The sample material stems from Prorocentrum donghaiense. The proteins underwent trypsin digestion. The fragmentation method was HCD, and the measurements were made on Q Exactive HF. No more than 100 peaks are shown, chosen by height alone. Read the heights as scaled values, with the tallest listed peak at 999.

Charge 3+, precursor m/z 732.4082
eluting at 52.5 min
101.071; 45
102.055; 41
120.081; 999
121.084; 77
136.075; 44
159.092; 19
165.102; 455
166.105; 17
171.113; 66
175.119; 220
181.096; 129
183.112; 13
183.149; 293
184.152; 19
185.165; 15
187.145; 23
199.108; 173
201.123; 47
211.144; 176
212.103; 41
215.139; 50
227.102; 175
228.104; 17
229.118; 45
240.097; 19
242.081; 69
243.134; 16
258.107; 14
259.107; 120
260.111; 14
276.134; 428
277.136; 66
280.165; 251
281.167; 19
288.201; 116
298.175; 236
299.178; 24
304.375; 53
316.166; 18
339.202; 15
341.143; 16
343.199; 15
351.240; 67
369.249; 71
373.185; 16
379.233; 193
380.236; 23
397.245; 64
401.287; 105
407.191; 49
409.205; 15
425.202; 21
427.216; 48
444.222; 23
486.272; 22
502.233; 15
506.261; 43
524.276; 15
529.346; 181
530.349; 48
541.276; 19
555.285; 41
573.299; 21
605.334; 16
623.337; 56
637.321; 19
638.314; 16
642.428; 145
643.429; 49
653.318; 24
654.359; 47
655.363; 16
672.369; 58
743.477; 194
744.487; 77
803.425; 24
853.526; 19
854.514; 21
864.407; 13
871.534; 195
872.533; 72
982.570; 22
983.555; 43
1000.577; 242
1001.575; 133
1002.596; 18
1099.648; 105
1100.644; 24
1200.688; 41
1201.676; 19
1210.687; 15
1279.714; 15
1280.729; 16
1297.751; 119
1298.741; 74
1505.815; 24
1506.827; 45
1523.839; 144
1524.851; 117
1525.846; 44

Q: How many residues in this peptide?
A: 19 residues.

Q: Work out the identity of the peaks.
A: y1 +R (175.119) | y2 +L (288.201) | y3 +I (401.287) | y4 +Q (529.346) | y5 +I (642.428) | y6 +T (743.477) | y7 +Q (871.534) | y8 +E (1000.577) | y9 +V (1099.648) | y10 +T (1200.688) | y11 +P (1297.751) | y13 +PE (1523.839) | b2 +FQ (276.134) | b3 +P (373.185) | b4 +I (486.272) | b5 +S (573.299) | b6 +V (672.369) | y7-H2O (853.526) | y7-NH3 (854.514) | y8-H2O (982.570) | y8-NH3 (983.555) | y11-NH3 (1280.729) | y13-H2O (1505.815) | y13-NH3 (1506.827) | b2-NH3 (259.107) | b5-H2O (555.285) | b6-H2O (654.359) | int PT-CO (171.113) | int PT-H2O (181.096) | int IS-H2O (183.112) | int PI-CO (183.149) | int TI-CO (187.145) | int PT (199.108) | int IS (201.123) | int PI (211.144) | int TI (215.139) | int PE (227.102) | int VE (229.118) | int EQ-H2O (240.097) | int EQ (258.107) | int PIS-H2O (280.165) | int PIS (298.175) | int QPI (339.202) | int QTI (343.199) | int PISV (397.245) | int PEPT (425.202) | int EPTV (427.216) | int PISVPE (623.337) | int PEPTVE (653.318) | imm(Q) (101.071) | imm(E) (102.055) | imm(F) (120.081) | imm(F) 13C (121.084) | int PI-CO 13C (184.152) | int PE 13C (228.104) | b2-NH3 13C (260.111) | b2 13C (277.136) | int PIS-H2O 13C (281.167) | int PIS 13C (299.178) | y4 13C (530.349) | y5 13C (643.429) | b6-H2O 13C (655.363) | y6 13C (744.487) | y7 13C (872.533) | y8 13C (1001.575) | y9 13C (1100.644) | y13 13C (1524.851) | y13 13C2 (1525.846)

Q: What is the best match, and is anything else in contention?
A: FQPISVPEPTVEQTIQILR
Match confidence: firm

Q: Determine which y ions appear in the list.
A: y1, y2, y3, y4, y5, y6, y7, y8, y9, y10, y11 and y13.

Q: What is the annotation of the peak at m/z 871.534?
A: The ion at m/z 871.534 is y7, corresponding to the last 7 residues (QTIQILR), charge 1+.

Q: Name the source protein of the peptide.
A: Clp R domain-containing protein (PCOR1329_LOCUS69694, A0ABN9WV57, Prorocentrum cordatum), residues 392 to 410.

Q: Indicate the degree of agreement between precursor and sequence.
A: Theoretical m/z 732.4072; mass error +1.4 ppm.